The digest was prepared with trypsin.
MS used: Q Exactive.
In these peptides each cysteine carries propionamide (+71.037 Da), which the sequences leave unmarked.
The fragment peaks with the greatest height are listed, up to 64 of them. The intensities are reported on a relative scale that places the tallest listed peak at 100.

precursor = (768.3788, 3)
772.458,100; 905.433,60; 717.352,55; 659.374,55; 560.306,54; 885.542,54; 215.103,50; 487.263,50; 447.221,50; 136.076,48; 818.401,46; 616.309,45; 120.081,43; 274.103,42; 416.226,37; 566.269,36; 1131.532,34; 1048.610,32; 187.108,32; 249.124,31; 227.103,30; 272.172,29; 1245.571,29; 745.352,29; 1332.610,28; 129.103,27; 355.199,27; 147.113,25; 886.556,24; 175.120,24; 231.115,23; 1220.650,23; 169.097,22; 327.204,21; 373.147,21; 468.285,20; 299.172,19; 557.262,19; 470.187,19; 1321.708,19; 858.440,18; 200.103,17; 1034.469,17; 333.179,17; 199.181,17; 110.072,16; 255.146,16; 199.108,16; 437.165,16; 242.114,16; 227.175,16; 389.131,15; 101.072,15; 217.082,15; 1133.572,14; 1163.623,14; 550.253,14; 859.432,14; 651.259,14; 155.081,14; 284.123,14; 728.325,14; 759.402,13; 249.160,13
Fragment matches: {"120.081": "Imm-F", "175.120": "y1+", "200.103": "y4-NH3++", "242.114": "PSG internal", "249.124": "a2+", "255.146": "y2-NH3+", "272.172": "y2+", "284.123": "GPE internal", "355.199": "PSGI internal", "373.147": "b3-H2O+", "416.226": "y4+", "468.285": "PSGII internal", "487.263": "y5+", "557.262": "y11-H2O++", "566.269": "y11++", "616.309": "y6+", "717.352": "y7+", "728.325": "b7-NH3+", "745.352": "b7+", "818.401": "y8+", "858.440": "b8+", "905.433": "y9+", "1034.469": "y10+", "1131.532": "y11+", "1245.571": "y13+", "1332.610": "y14+"}
Match: EFNPSGIILSGGPESTTEAGSPR
Confidence: confident
Mods: none; Molecular formula: C98H155N27O37; Calculated monoisotopic mass: 2302.1077 Da; Precursor mass error: +3.0 ppm; Explained intensity: 43%; Bond coverage: 14 of 22; Neutral mass: 2302.115 Da; Stretches of unproven order: E1-I7, G20-S21